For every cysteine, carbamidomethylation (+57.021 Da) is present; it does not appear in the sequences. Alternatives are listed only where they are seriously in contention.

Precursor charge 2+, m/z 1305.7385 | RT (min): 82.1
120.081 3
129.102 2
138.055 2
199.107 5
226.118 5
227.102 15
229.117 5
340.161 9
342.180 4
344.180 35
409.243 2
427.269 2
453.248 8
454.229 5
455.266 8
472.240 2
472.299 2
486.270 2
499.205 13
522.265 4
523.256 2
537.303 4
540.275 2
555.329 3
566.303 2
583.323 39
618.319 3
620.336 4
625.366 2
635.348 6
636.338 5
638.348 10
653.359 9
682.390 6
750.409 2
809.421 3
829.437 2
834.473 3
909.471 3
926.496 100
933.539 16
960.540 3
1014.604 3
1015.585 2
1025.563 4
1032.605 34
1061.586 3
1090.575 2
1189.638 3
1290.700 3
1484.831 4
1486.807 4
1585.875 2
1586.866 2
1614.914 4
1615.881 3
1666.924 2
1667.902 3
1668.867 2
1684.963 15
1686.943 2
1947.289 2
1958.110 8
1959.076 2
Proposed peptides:
1) SLPQNIPPLTQTPVVVPPFLQPEV: probable
Theoretical neutral mass: 2609.4469 Da
Precursor error: +6.0 ppm
Share of listed intensity explained: 72%
Bonds covered: 13 of 23
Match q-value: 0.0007
Protein match: Beta-casein (CSN2, P02666)
Organism: Bos taurus
Stretches of unproven order: S1-N5, P8-L9, P13-V14, P18-L20, P22-V24
Annotation:
120.081  imm(F)
199.107  int. TP
226.118  int. PQ
227.102  int. PE
229.117  y(2)-H2O
340.161  int. PQN
342.180  int. PPF
344.180  y(3)
409.243  int. PPLT
454.229  y(4)-H2O
455.266  int. PPFL
472.240  y(4)
486.270  int. PFLQ
522.265  b(5)-H2O
523.256  b(5)-NH3
537.303  int. PPLTQ
540.275  b(5)
583.323  int. PPFLQ
625.366  a(6)
635.348  b(6)-H2O
636.338  b(6)-NH3
638.348  int. PPLTQT
653.359  b(6)
750.409  b(7)
829.437  y(7)
909.471  y(8)-NH3
926.496  y(8)
960.540  b(9)
1025.563  y(9)
1061.586  b(10)
1189.638  b(11)
1290.700  b(12)
1486.807  b(14)
1585.875  b(15)
1586.866  b(15) M+1
1666.924  b(16)-H2O
1684.963  b(16)
1958.110  y(18)

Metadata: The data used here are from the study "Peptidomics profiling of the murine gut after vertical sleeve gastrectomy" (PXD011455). The sample derives from Mus musculus. Experimental condition: extract: 80% acetonitrile supernatant, HLB solid phase extraction, reduced and alkylated peptides. The analysis was done without digesting the sample with a protease. Data acquired on Q Exactive.